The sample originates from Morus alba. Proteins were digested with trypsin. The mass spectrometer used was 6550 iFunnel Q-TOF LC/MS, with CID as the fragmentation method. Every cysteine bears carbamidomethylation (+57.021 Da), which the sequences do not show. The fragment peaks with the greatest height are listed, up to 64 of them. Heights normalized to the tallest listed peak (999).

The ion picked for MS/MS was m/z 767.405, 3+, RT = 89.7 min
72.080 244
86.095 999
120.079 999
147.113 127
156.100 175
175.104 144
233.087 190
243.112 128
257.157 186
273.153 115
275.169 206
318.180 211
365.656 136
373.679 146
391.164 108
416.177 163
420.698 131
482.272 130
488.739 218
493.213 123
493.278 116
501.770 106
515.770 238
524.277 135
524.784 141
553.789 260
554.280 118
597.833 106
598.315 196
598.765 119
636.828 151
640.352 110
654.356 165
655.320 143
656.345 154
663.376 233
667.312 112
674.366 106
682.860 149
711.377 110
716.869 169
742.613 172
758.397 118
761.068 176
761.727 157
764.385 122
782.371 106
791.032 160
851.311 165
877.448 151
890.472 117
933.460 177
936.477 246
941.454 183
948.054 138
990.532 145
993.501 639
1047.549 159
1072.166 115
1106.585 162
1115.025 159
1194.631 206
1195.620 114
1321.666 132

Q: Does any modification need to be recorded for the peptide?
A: The answer is no.

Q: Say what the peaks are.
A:
y1	147.113
y2	275.169
y4	493.278
y6	663.376
y9	936.477
y10	993.501
y11	1106.585
y11^2+	553.789
b8	877.448
b9	990.532
b10	1047.549
b10^2+	524.277
b11	1194.631
b12^2+	654.356
b13^2+	682.860
b14^2+	711.377
y10-17^2+	488.739
b7-18^2+	373.679
b10-17^2+	515.770
b13-17^2+	674.366
precursor-17^3+	761.727
int(LGF)	318.180
immonium L/I	86.095
immonium F	120.079
b10^2+ iso1	524.784

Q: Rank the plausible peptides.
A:
#1 LHNPNSTLLGFLGGSEGLFAQK 0.99

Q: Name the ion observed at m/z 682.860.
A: m/z 682.860, ion b13^2+, the first 13 residues (LHNPNSTLLGFLG), charge 2+.

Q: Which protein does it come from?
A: Pyrophosphate--fructose 6-phosphate 1-phosphotransferase subunit alpha (PFP-ALPHA, W9QWQ4, Morus notabilis), residues 114 to 135.